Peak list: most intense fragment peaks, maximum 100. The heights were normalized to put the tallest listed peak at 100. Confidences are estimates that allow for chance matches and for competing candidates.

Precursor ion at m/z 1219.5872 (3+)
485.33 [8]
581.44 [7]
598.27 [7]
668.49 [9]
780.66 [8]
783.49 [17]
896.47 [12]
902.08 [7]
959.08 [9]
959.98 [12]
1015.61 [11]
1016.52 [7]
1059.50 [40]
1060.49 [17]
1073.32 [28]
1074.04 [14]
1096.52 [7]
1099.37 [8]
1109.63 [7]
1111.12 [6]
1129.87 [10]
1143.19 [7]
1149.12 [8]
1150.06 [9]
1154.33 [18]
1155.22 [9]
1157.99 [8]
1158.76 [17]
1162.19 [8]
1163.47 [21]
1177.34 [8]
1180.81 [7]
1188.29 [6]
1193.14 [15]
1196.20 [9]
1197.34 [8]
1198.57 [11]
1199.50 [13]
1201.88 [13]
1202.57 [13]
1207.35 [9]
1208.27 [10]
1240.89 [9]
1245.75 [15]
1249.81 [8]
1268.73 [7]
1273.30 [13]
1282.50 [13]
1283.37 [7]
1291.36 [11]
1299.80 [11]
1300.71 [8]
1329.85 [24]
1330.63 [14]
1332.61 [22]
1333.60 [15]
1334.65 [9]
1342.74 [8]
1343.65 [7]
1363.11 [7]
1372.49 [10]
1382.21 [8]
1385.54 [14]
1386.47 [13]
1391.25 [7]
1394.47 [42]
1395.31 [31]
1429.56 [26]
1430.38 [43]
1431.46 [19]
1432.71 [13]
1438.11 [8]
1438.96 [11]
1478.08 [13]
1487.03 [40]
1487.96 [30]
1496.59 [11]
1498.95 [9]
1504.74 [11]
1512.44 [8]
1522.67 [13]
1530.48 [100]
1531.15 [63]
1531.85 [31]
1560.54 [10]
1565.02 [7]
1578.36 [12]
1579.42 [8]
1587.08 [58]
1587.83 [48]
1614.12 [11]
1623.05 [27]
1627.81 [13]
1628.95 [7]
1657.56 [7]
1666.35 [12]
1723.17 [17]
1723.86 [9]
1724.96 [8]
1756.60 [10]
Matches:
- VLNSAISNAENNDGLDIDELKVSSVYIDEGSTM[+15.9949]K (0.99)
Modified residues: oxidation on M33; Precursor error: -0.4 ppm; Intensity explained: 44%; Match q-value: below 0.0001; Neutral mass: 3655.740 Da; Stretches of unproven order: V1-L2, S4-A5, N8-A9, N11-D13, D18-L20, K21-V22, S24-V25, D28-K34
Marked peaks:
b5 485.33
b6-17 581.44
b6 598.27
y6 or b7-17 668.49
y14^2 780.66
y7 783.49
y8 896.47
y17^2 959.08
y18^2 1015.61
y9 1059.50
y9 M+1 1060.49
y19^2 1073.32
b11-17 1096.52
y31^3 1111.12
y20^2 1129.87
y32^3 or y21-18^2 1149.12
b22-18^2 1154.33
y21^2 1157.99
b22^2 1163.47
y11 1245.75
b25^2 1299.80
y24^2 1329.85
y12 1332.61
y12 M+1 1333.60
b13 1342.74
b13 M+1 1343.65
y25^2 1394.47
y26^2 or b27-17^2 1429.56
b27^2 1438.11
y27^2 1487.03
y28^2 1530.48
y29^2 1587.08
b16 1627.81
b16 M+1 1628.95
y32^2 1723.17

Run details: Species in the dataset: Bathymodiolus thermophilus and Bathymodiolus azoricus. Sample details: material: gill tissue. The digest was prepared with trypsin. MS2 resolution: low (0.5 m/z tolerance).